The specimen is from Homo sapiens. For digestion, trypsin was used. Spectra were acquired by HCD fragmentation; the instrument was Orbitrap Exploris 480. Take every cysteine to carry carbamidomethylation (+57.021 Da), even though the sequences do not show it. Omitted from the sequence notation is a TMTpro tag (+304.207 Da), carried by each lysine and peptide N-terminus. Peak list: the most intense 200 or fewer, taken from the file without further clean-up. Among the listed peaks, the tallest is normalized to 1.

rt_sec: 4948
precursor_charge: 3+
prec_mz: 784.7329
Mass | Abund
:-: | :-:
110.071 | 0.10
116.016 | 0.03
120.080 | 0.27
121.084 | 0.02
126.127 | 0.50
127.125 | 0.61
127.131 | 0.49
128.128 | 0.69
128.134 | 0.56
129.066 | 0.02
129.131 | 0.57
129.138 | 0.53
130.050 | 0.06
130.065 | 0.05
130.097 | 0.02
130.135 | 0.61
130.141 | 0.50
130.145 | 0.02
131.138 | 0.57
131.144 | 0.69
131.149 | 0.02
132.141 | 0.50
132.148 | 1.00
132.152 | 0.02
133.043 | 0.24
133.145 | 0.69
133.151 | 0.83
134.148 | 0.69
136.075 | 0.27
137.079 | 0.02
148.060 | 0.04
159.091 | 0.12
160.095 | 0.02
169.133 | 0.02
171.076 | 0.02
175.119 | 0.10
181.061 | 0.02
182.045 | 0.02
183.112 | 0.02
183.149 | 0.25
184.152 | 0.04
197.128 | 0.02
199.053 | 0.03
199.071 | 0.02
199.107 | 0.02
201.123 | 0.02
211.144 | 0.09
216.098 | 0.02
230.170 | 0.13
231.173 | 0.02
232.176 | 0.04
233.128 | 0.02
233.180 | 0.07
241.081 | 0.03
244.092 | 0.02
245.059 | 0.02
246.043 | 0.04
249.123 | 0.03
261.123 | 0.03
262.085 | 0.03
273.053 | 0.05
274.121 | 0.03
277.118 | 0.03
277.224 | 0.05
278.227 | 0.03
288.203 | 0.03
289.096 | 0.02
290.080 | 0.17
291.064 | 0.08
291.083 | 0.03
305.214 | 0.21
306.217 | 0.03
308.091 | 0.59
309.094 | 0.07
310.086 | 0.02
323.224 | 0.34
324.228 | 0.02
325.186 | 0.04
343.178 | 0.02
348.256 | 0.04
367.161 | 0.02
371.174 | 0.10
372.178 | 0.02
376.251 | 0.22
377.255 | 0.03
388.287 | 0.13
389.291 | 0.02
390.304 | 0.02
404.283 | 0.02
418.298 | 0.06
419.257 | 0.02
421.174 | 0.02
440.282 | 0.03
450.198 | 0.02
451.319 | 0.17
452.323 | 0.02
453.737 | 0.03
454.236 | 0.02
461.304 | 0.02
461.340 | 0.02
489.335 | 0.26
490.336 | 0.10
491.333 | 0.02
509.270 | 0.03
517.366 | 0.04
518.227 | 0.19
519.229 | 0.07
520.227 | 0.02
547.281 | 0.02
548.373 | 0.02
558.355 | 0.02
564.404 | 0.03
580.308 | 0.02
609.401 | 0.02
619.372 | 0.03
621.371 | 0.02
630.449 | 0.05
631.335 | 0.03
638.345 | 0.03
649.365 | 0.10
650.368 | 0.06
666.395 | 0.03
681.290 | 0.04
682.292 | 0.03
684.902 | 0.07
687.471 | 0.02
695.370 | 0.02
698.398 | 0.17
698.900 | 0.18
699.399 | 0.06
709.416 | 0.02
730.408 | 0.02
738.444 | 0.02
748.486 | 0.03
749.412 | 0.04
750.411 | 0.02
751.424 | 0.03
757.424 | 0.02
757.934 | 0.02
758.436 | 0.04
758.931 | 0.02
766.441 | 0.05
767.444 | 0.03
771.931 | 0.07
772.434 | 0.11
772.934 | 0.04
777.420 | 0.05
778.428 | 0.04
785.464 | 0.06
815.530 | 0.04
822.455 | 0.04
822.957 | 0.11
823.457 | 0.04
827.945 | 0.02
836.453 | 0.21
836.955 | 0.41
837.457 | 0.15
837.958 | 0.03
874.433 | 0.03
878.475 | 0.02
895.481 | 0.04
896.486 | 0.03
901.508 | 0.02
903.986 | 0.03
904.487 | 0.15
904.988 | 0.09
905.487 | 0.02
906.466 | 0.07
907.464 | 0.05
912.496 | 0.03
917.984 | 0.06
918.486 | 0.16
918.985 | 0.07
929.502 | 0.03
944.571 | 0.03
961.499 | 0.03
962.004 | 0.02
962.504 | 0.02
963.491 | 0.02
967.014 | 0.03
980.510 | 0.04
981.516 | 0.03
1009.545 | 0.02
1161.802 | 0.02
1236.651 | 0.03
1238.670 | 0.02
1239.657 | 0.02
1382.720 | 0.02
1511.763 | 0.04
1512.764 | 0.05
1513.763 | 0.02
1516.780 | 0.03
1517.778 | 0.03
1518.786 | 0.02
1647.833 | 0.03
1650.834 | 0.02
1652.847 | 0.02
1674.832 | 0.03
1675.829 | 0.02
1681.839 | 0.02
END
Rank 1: AICQEGKFEYPICE (confidence 99%)
Protein: Complement factor H-related protein 5 (CFHR5, Q9BXR6)
Residues: 556-569
Annotated peaks:
  132.148 reporter ion
  133.151 reporter ion
  134.148 reporter ion
  128.128 reporter ion
  131.144 reporter ion
  133.145 reporter ion
  127.125 reporter ion
  130.135 reporter ion
  308.091 y(2)
  129.131 reporter ion
  131.138 reporter ion
  128.134 reporter ion
  129.138 reporter ion
  126.127 reporter ion
  130.141 reporter ion
  132.141 reporter ion
  127.131 reporter ion
  836.955 b(9)^2+i
  120.080 imm(F)
  136.075 imm(Y)
  489.335 b(2)
  133.043 imm(C(cam))
  376.251 b(1)
  305.214 intact tag
  836.453 b(9)^2
  518.227 y(4)
  698.900 b(7)^2+i
  290.080 y(2)-18
  698.398 b(7)^2
  837.457 b(9)^2+2i
  772.434 b(8)^2+i
  649.365 b(3)
  490.336 b(2)+i
  371.174 int PIC
  519.229 y(4)+i
  309.094 y(2)+i
  771.931 b(8)^2
  906.466 b(5)
  130.050 y(1)-18
  917.984 b(10)^2
  699.399 b(7)^2+2i
  650.368 b(3)+i
  766.441 int EGKF
  777.420 b(4)
  907.464 b(5)+i
  681.290 y(5)
  772.934 b(8)^2+2i
  778.428 b(4)+i
  348.256 a(1)
  148.060 y(1)
  767.444 int EGKF+i
  682.292 y(5)+i
  291.083 y(2)-18+i
  619.372 int EGK
  306.217 intact tag+i
  377.255 b(1)+i
  837.958 b(9)^2+3i
  372.178 int PIC+i
  121.084 imm(F)+i
  130.145 reporter ion
  963.491 b(6)
  421.174 y(3)
  132.152 reporter ion
  827.945 b(9)-17^2
  131.149 reporter ion
  461.340 a(2)
  137.079 imm(Y)+i
  621.371 a(3)
  878.475 a(5)
  709.416 int KFE